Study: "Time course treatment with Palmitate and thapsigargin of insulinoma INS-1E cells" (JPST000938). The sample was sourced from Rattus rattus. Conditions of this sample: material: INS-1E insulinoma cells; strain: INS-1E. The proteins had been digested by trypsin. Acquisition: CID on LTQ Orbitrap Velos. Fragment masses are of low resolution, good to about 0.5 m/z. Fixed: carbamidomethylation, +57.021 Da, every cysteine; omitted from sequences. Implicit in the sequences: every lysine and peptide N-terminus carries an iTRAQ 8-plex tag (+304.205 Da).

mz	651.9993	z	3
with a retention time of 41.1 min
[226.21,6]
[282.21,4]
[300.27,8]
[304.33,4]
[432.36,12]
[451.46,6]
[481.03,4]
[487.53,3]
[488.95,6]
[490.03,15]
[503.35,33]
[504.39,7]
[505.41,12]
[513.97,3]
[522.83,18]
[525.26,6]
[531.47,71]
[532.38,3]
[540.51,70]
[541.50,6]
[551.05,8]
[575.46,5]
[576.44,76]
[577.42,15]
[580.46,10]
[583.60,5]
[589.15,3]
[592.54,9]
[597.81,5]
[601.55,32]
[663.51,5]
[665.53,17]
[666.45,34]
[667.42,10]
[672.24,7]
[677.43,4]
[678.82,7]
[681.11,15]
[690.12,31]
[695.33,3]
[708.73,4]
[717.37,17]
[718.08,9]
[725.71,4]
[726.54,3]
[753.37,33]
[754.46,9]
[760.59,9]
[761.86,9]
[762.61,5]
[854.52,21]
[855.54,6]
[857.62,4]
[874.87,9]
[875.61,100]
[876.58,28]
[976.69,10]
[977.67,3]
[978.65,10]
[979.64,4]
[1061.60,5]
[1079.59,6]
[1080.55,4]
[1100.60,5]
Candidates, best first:
1) SLAPSDPQTSYAQER - almost certain
Backbone bonds with an ion: 10 of 14
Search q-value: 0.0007
From protein: Paternally-expressed gene 3 protein (Peg3, A0A8I5Y6D0)
Precursor neutral mass: 1952.976 Da
Order not shown by the fragments: S1-L2, P4-S5, P7-Q8, E14-R15
Matched peaks: 304.33 y2, 432.36 y3, 503.35 y4, 504.39 y4+i, 505.41 b2, 531.47 y9-18^2, 540.51 y9^2, 551.05 b8^2, 576.44 b3, 577.42 b3+i, 592.54 b9-18^2, 597.81 y10^2, 601.55 b9^2, 666.45 y5, 667.42 y5+i, 681.11 y12-18^2, 690.12 y12^2, 753.37 y6, 754.46 y6+i, 760.59 b5, 761.86 b12^2, 854.52 y7, 855.54 y7+i, 857.62 b6-18, 875.61 b6, 876.58 b6+i, 1061.60 y9-18, 1079.59 y9, 1080.55 y9+i, 1100.60 b8